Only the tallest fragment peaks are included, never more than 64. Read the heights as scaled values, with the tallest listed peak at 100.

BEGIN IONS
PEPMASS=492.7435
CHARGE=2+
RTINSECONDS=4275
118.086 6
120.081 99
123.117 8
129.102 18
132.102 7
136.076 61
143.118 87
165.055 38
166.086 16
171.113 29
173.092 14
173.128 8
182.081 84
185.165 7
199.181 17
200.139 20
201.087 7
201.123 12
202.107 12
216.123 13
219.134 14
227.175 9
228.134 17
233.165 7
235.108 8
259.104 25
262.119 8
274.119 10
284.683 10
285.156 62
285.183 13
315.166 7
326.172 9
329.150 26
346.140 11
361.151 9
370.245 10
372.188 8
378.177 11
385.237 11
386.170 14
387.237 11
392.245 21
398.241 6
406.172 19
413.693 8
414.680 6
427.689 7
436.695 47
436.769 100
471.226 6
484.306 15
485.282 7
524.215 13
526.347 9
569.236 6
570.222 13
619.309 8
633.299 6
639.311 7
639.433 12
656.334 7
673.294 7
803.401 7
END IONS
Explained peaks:
m/z 182.081: y1 +Y
m/z 329.150: y2 +F
m/z 171.113: b2 +GI
m/z 285.156: b3 +N
m/z 398.241: b4 +I
m/z 656.334: b7 +SGN
m/z 803.401: b8 +F
m/z 569.236: y5-H2O
m/z 570.222: y5-NH3
m/z 639.311: b7-NH3
m/z 143.118: a2
m/z 370.245: a4
m/z 173.128: int(IS-CO)
m/z 200.139: int(IN-CO)
m/z 201.123: int(IS)
m/z 228.134: int(IN)
m/z 259.104: int(SGN)
m/z 262.119: int(NF)
m/z 315.166: int(NIS)
m/z 372.188: int(NISG)
m/z 406.172: int(SGNF)
m/z 120.081: Imm-F
m/z 136.076: Imm-Y
Assignment: GINISGNFY
Confidence in the match: 99%
PTMs: none | Molecular formula: C45H65N11O14 | Calculated mass: 983.4712 Da | Mass error: +1.2 ppm | Matched intensity: 52% | Backbone bonds with an ion: 5 of 8 | Source protein: Large ribosomal subunit protein uL13 (RPL13A, P40429) | Position in protein: 40-48 | Species: Homo sapiens | Neutral mass: 983.472 Da | Stretches of unproven order: G1-I2, S5-N7

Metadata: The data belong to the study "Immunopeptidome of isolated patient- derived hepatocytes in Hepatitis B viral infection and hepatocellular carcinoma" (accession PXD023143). Origin (species): Homo sapiens. Sample conditions: extract: HLA-I bound peptides (immunoprecipitation). These peptides were analyzed without prior protease digestion. Setup: Orbitrap Fusion Lumos, HCD.